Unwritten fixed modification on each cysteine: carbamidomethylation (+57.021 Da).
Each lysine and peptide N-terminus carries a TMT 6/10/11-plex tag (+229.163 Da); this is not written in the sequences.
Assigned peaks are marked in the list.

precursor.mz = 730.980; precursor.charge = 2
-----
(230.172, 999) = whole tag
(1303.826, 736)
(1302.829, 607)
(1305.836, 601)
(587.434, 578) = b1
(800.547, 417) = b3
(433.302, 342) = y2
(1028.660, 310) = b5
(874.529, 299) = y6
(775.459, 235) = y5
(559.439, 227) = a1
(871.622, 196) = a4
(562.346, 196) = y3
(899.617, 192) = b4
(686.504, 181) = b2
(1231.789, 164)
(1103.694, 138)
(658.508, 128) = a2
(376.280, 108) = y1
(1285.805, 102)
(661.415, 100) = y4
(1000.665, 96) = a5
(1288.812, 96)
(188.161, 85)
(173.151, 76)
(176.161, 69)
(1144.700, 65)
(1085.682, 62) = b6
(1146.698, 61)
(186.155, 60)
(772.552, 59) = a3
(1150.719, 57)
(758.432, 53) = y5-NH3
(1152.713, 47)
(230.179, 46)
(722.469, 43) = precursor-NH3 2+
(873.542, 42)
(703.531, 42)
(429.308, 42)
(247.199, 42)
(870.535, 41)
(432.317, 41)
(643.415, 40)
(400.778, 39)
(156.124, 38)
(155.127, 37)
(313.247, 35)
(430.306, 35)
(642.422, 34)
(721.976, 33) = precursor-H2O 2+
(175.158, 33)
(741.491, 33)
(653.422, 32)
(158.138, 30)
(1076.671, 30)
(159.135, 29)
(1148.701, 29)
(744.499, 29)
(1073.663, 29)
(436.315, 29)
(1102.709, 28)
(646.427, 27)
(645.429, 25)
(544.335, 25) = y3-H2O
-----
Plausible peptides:
1. KVNVEGK, probability 99%
Calculated monoisotopic mass: 1459.9331 Da; Explained intensity: 56%; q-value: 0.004; Species: Desulfitobacterium hafniense; Observed mass: 1459.945 Da

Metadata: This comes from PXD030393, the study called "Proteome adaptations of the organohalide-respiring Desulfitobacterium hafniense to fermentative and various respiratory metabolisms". This sample is of Desulfitobacterium hafniense DCB-2 origin. Sample conditions: strain: DCB-2; material: cells; extract: OFF-Gel peptide fraction; fraction: 11. Digestion: trypsin. Peptides were fragmented with HCD and the spectra were recorded on Orbitrap Fusion Lumos.